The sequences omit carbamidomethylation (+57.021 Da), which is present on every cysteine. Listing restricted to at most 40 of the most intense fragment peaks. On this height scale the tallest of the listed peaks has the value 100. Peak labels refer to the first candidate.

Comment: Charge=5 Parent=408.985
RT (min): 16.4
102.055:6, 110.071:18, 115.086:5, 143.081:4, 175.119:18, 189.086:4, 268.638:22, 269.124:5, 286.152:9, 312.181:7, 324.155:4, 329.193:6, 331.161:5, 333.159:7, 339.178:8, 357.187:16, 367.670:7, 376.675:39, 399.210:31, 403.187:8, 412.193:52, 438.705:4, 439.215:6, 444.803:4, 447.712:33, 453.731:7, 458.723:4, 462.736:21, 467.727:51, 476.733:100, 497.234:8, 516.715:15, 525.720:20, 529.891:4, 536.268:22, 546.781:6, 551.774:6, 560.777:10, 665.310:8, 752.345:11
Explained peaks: 175.119 [y1] | 312.181 [y2] | 399.210 [y3] | 536.268 [y4] | 268.638 [y4^2] | 665.310 [y5] | 333.159 [y5^2] | 752.345 [y6] | 376.675 [y6^2] | 412.193 [y7^2] | 447.712 [y8^2] | 331.161 [y9^3] | 529.891 [y14^3] | 286.152 [b2] | 357.187 [b3] | 525.720 [b9^2] | 324.155 [y5-18^2] | 367.670 [y6-18^2] | 403.187 [y7-18^2] | 438.705 [y8-18^2] | 269.124 [b2-17] | 339.178 [b3-18] | 476.733 [b9-98^2] | 516.715 [b9-18^2] | 560.777 [b11-98^2] | 102.055 [a1] | 329.193 [a3] | 115.086 [int(AA-28)] | 143.081 [int(AA)] | 110.071 [immonium H]
Likeliest peptide: ERAPSERS[+79.9663]GPAASEHSHR [0.60]; or ERAPS[+79.9663]ERSGPAASEHSHR [0.40]
The peaks do not settle the modification site.
Observed mass: 2039.889 Da

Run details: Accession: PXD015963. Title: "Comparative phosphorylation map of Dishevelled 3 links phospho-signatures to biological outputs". The specimen is from Homo sapiens. Sample conditions: strain: HEK293T; material: cells, anti-FLAG immunoprecipitate (DVL3 gel band); genotype: FLAG-DVL3 overexpression; treatment: Aurora A co-expression; extract: TiO2 phosphopeptide enrichment. The digest was prepared with trypsin. The measurements used LTQ Orbitrap Elite as the mass spectrometer and HCD for fragmentation.